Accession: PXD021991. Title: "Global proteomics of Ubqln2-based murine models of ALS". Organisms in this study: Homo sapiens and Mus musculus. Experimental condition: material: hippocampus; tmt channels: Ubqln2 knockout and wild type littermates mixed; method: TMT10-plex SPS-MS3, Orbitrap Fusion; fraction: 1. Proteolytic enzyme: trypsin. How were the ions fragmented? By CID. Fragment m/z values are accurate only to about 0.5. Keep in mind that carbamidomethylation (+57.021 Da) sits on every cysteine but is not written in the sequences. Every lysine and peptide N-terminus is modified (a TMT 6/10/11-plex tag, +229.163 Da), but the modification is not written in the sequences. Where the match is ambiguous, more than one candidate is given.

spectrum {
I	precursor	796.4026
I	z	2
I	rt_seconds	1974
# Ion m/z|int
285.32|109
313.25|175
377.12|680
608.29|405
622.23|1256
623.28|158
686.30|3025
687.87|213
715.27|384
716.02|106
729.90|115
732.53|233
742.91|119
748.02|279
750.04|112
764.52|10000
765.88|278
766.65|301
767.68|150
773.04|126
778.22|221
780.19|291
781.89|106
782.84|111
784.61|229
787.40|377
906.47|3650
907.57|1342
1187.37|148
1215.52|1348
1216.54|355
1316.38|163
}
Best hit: M[+15.9949]PPDPYLQETR (probable, 90%)
Modified residues: oxidation on M1
Elemental formula: C67[13C]4H111N16[15N]O22S
Calculated mass: 1590.7915 Da
Precursor mass error: -0.5 ppm
Intensity explained: 42%
Backbone bonds with an ion: 2 of 10
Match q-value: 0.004
Residues the ladder does not order: P2-D4, P5-R11
Assignments: b1 = 377.12 | y10^2 = 608.29 | b4 = 686.30 | prec-H2O^2 = 787.40 | y7 = 906.47 | y7 M+1 = 907.57 | y10 = 1215.52 | y10 M+1 = 1216.54